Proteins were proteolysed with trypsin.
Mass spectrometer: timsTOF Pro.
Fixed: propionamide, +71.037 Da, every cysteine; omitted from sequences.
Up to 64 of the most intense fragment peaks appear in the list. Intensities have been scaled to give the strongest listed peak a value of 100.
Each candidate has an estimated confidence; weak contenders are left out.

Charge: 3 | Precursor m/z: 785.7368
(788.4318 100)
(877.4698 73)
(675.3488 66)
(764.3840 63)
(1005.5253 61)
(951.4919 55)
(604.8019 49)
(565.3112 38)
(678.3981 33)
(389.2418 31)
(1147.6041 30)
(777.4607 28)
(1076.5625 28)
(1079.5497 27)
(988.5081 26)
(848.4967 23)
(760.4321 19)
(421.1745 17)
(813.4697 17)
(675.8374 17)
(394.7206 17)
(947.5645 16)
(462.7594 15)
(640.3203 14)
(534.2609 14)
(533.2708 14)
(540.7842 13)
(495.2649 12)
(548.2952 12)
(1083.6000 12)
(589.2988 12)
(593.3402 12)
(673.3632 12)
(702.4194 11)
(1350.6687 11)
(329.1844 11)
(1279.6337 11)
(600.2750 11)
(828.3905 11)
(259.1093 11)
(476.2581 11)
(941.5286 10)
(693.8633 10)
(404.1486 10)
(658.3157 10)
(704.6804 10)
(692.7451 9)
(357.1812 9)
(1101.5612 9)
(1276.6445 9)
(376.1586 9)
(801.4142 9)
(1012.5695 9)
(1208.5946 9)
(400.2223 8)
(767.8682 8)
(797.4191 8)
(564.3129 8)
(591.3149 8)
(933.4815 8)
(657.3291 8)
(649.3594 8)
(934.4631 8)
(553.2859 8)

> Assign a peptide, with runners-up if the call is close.
KAEAFQLYQEAAQLDM(ox)LLEK, confident, 99%

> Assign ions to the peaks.
329.1844 is b3; 389.2418 is y3; 394.7206 is b7(2+); 400.2223 is b4; 421.1745 is YQE internal; 476.2581 is b8(2+); 533.2708 is QLYQ internal; 604.8019 is b10(2+); 640.3203 is b11(2+); 649.3594 is y5; 657.3291 is b6-H2O; 658.3157 is b6-NH3; 675.3488 is b6; 675.8374 is b12(2+); 760.4321 is a7; 764.3840 is y6; 788.4318 is b7; 813.4697 is y7-CH4SO; 877.4698 is y7; 933.4815 is b8-H2O; 934.4631 is b8-NH3; 941.5286 is y8-CH4SO; 951.4919 is b8; 988.5081 is y8-NH3; 1005.5253 is y8; 1012.5695 is y9-CH4SO; 1076.5625 is y9; 1079.5497 is b9; 1083.6000 is y10-CH4SO; 1147.6041 is y10; 1208.5946 is b10; 1276.6445 is y11; 1279.6337 is b11; 1350.6687 is b12